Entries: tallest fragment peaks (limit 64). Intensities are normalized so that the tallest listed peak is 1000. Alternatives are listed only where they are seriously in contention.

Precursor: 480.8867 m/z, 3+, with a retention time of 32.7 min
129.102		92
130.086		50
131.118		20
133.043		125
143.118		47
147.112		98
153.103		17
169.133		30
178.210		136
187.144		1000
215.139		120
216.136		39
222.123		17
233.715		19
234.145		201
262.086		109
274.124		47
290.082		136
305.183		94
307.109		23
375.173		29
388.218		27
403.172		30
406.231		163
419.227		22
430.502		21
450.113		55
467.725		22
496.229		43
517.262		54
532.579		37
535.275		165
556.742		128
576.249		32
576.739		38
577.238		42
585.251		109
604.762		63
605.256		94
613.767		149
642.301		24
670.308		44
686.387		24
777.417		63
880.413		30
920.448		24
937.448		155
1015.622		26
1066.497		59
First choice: TLC[Carbamidomethyl]EC[Carbamidomethyl]K[GG]ETASK (0.99)
Modifications: carbamidomethylation on C3, carbamidomethylation on C5 and a diglycine remnant of ubiquitin on K6; Precursor error: -0.1 ppm; Order not fixed by the main ion series: none
Interpreted peaks:
y1 147.112
y2 234.145
y3 305.183
y4 406.231
y5 535.275
y6 777.417
y7 937.448
y8 1066.497
y9 2+ 613.767
y10 2+ 670.308
b2 215.139
b3 375.173
y1-H2O 129.102
y1-NH3 130.086
y2-H2O 216.136
y4-H2O 388.218
y5-H2O 517.262
y9-H2O 2+ 604.762
y9-NH3 2+ 605.256
a2 187.144
C[Carbamidomethyl]E-CO internal 262.086
LC[Carbamidomethyl] internal 274.124
C[Carbamidomethyl]E internal 290.082
C[Carbamidomethyl]EC[Carbamidomethyl] internal 450.113
imm(C(cam)) 133.043

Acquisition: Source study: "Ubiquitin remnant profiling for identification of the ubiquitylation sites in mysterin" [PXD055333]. Organism: Homo sapiens. The sample: strain: HEK293T; material: cells; genotype: mysterin RING finger mutant (H4014N) overexpression; extract: K-ε-GG ubiquitin remnant peptide enrichment. Protein cleavage by trypsin. Setup: Orbitrap Fusion Lumos, HCD.